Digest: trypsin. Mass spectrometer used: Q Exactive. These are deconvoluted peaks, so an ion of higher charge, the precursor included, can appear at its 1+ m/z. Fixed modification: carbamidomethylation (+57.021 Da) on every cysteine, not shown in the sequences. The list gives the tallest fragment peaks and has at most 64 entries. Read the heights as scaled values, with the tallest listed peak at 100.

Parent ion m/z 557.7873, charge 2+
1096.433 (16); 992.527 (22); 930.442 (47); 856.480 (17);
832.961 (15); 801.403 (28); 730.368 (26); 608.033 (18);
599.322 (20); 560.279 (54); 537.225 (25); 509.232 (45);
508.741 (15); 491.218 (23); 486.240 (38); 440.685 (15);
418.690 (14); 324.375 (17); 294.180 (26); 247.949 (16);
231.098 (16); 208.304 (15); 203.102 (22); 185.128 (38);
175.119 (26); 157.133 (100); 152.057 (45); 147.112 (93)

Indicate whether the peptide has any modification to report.
No, nothing to report.

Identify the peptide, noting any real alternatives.
AIEAMISSHR (0.99)

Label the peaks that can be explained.
a2+	157.133
y1+	175.119
b2+	185.128
y4+	486.240
y5+	599.322
y6+	730.368
y7+	801.403
y8+	930.442

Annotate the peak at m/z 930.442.
The peak at m/z 930.442 is the ion y8+, which here means the last 8 residues (EAMISSHR), charge 1+.

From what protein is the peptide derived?
Cullin-associated NEDD8-dissociated protein 1 (cand-1, G5ED41), residues 362 to 371.

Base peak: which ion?
m/z 157.133 corresponds to a2+, i.e. the first 2 residues (AI), charge 1+, minus CO.

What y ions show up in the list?
y1, y4, y5, y6, y7 and y8.